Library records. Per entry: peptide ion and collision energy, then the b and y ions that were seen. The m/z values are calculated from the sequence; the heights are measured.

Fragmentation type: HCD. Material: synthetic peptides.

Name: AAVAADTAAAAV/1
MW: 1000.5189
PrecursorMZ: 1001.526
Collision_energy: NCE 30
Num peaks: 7
242.150 310 b3
313.187 320 b4
384.224 450 b5
600.299 649 b7
671.336 999 b8
742.373 969 b9
813.410 340 b10

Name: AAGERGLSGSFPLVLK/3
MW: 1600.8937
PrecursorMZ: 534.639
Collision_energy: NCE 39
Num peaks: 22
143.081 400 b2
147.113 559 y1
200.103 40 b3
260.197 749 y2
285.205 260 y5++
358.739 30 y6++
359.265 420 y3
472.349 170 y4
542.268 150 b6
569.402 999 y5
655.352 150 b7
716.471 150 y6
730.417 290 y14++
742.384 60 b8
765.936 110 y15++
799.406 180 b9
803.503 60 y7
860.524 100 y8
886.438 290 b10
947.556 60 y9
1033.506 90 b11
1117.662 10 y11

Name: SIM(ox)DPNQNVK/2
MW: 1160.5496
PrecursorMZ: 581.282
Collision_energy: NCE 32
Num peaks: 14
147.113 100 y1
201.123 270 b2
246.181 40 y2
348.159 120 b3
350.193 100 y6++
360.224 70 y3
463.186 50 b4
481.224 200 y8++
488.283 50 y4
537.766 20 y9++
602.326 60 y5
699.378 999 y6
814.405 390 y7
961.441 430 y8

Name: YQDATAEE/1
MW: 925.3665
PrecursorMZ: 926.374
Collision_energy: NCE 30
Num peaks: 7
277.103 130 y2
292.129 689 b2
407.156 999 b3
449.188 100 y4
478.193 300 b4
579.241 140 b5
650.278 80 b6

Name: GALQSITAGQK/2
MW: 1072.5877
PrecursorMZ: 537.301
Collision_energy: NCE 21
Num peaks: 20
129.066 40 b2
147.113 100 y1
242.150 719 b3
275.171 20 y2
332.193 150 y3
370.208 280 b4
403.230 170 y4
416.730 340 y8++
457.241 120 b5
473.272 799 y9++
504.278 410 y5
508.790 30 y10++
570.325 90 b6
617.362 260 y6
671.372 50 b7
704.394 999 y7
742.409 30 b8
799.431 10 b9
832.452 480 y8
945.536 40 y9